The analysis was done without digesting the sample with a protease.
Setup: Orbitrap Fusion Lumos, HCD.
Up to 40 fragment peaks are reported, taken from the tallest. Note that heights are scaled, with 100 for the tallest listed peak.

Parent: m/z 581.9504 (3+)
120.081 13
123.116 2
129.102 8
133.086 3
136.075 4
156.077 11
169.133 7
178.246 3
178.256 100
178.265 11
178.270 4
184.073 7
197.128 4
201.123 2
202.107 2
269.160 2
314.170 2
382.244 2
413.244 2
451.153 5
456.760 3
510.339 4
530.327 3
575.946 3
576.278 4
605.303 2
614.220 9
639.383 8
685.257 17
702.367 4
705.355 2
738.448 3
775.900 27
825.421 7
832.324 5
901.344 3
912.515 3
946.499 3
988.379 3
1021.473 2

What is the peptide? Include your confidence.
(pyro)-QSHDYAFSSVEKLLH
ID confidence: very high

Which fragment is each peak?
immonium F = 120.081 | immonium Y = 136.075 | y(1) = 156.077 | y(2) = 269.160 | y(3) = 382.244 | y(7)++ = 413.244 | b(4) = 451.153 | y(8)++ = 456.760 | y(4) = 510.339 | precursor-H2O+++ = 575.946 | precursor-NH3+++ = 576.278 | b(5) = 614.220 | y(5) = 639.383 | b(6) = 685.257 | y(6) = 738.448 | b(7) = 832.324 | b(8)-H2O = 901.344 | y(8) = 912.515 | b(9)-H2O = 988.379

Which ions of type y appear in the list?
y1, y2, y3, y4, y5, y6, y7 and y8.

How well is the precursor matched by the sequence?
The calculated m/z equals 581.9494; accordingly, the error equals +1.7 ppm.

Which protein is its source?
Prenylcysteine oxidase 1 (PCYOX1, Q9UHG3), residues 170 to 184.

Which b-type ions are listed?
b4, b5, b6 and b7.